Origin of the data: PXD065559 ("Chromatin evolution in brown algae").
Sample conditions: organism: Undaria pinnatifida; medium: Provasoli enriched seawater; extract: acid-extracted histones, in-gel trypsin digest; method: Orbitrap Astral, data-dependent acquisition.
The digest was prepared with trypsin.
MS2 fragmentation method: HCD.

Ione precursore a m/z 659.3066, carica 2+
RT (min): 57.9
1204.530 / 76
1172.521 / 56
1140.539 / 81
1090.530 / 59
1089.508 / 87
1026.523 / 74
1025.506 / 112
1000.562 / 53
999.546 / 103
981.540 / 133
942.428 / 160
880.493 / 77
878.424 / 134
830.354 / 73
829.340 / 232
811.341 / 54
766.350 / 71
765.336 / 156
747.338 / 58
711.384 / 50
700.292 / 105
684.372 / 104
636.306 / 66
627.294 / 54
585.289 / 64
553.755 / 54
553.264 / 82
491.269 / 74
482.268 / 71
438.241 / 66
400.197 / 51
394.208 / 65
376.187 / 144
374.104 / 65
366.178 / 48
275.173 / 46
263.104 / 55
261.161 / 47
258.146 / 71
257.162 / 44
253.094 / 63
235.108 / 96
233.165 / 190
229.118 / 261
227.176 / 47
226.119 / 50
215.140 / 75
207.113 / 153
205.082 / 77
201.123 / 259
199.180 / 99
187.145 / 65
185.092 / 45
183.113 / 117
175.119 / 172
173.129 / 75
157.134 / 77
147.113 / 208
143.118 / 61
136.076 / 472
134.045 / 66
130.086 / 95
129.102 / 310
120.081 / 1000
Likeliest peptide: LDFLEM(+15.99)DYQK (0.99)
Chemical formula: C59H88N12O20S
Calculated mass: 1316.5959 Da
Share of listed intensity explained: 59%
Cleavages seen: 9 of 9
Neutral mass: 1316.599 Da
Peak labels:
  147.113 y1
  275.173 y2
  438.241 y3
  553.264 y4
  700.292 y5
  829.340 y6
  942.428 y7
  1089.508 y8
  1204.530 y9
  229.118 b2
  376.187 b3
  129.102 y1-H2O
  130.086 y1-NH3
  257.162 y2-H2O
  258.146 y2-NH3
  811.341 y6-H2O
  878.424 y7-CH4SO
  747.338 b6-H2O
  201.123 a2
  233.165 FL-CO internal
  235.108 DF-CO internal
  261.161 FL internal
  263.104 DF internal
  120.081 imm F
  136.076 imm Y